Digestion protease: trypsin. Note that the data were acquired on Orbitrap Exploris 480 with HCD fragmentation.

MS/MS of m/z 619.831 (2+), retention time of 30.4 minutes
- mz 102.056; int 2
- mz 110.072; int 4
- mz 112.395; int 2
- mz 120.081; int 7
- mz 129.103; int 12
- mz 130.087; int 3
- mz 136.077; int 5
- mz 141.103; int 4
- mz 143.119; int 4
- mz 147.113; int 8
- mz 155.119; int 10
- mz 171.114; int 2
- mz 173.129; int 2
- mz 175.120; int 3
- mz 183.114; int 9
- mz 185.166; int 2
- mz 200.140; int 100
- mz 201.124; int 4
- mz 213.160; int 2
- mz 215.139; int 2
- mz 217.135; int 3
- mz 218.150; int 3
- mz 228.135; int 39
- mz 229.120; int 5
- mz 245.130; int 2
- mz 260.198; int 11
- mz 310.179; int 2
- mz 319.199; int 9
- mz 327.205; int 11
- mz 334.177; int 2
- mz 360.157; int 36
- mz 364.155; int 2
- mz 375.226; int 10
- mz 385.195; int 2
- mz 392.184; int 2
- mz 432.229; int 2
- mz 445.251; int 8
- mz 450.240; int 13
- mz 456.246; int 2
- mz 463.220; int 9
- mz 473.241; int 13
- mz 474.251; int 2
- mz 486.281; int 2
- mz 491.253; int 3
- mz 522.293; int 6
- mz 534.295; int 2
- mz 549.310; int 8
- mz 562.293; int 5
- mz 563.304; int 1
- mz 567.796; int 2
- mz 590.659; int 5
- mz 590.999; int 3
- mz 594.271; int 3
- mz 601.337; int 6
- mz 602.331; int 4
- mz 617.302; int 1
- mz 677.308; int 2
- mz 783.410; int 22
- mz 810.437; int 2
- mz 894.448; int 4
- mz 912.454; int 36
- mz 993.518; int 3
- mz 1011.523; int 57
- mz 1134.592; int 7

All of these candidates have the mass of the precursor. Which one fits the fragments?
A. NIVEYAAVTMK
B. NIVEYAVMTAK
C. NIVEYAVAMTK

NIVEYAVMTAK, option B.

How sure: very high, 99%
Peak assignments: 102.056 imm(E); 129.103 y(1)-H2O; 130.087 y(1)-NH3; 136.077 imm(Y); 143.119 int. AV-CO; 147.113 y(1); 171.114 int. AV; 185.166 int. IV-CO; 200.140 a(2); 201.124 y(2)-NH3; 213.160 int. IV; 218.150 y(2); 228.135 b(2); 229.120 int. VE; 310.179 b(3)-NH3; 319.199 y(3); 327.205 b(3); 334.177 int. YAV; 364.155 int. EYA; 392.184 int. VEY; 432.229 y(4)-H2O; 450.240 y(4); 456.246 b(4); 463.220 int. VEYA; 549.310 y(5); 602.331 y(6)-H2O; 783.410 y(7); 894.448 y(8)-H2O; 912.454 y(8); 993.518 y(9)-H2O; 1011.523 y(9)